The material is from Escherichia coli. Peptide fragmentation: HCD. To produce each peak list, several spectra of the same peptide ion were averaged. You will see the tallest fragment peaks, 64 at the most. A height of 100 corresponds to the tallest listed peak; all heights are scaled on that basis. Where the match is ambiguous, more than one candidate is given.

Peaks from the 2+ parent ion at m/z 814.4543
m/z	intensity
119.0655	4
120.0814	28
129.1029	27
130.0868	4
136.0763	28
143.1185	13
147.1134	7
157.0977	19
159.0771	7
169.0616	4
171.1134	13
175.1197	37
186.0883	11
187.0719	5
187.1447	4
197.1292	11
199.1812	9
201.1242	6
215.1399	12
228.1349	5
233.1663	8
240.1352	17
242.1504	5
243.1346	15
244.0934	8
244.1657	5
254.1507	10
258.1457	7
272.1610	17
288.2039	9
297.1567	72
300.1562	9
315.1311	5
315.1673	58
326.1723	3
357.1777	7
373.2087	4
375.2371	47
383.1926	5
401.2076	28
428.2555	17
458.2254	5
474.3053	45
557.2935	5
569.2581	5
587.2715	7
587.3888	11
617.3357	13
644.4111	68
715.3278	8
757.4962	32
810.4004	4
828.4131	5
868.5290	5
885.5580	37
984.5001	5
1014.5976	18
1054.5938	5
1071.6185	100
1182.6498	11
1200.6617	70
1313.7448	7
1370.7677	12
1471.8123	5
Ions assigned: 175.1197 (y1 +R), 288.2039 (y2 +L), 375.2371 (y3 +S), 474.3053 (y4 +V), 587.3888 (y5 +I), 644.4111 (y6 +G), 757.4962 (y7 +L), 885.5580 (y8 +Q), 1014.5976 (y9 +E), 1071.6185 (y10 +G), 1200.6617 (y11 +E), 1313.7448 (y12 +L), 1370.7677 (y13 +G), 1471.8123 (y14 +T), 157.0977 (b1 +[Carbamyl]-L), 258.1457 (b2 +T), 315.1673 (b3 +G), 428.2555 (b4 +L), 557.2935 (b5 +E), 984.5001 (b9), 868.5290 (y8-NH3), 1054.5938 (y10-NH3), 1182.6498 (y11-H2O), 240.1352 (b2-H2O), 297.1567 (b3-H2O), 129.1029 (a1), 143.1185 (internal GL-CO), 159.0771 (internal TG), 169.0616 (internal EG-H2O), 171.1134 (internal GL), 187.0719 (internal EG), 201.1242 (internal SL), 215.1399 (internal LE-CO), 242.1504 (internal QL), 243.1346 (internal LE), 254.1507 (internal TGL-H2O), 272.1610 (internal TGL), 300.1562 (internal GLE), 315.1311 (internal GEQ), 357.1777 (internal GLEG), 401.2076 (internal TGLE)
Best candidate: [Carbamyl]-LTGLEGEQLGIVSLR 0.99
PTMs: carbamylation on the N-terminus
Elemental formula: C70H122N20O24
Calculated monoisotopic mass: 1626.8941 Da
Explained intensity: 83%
Bonds covered: 14 of 14
Residues whose order the peaks leave open: none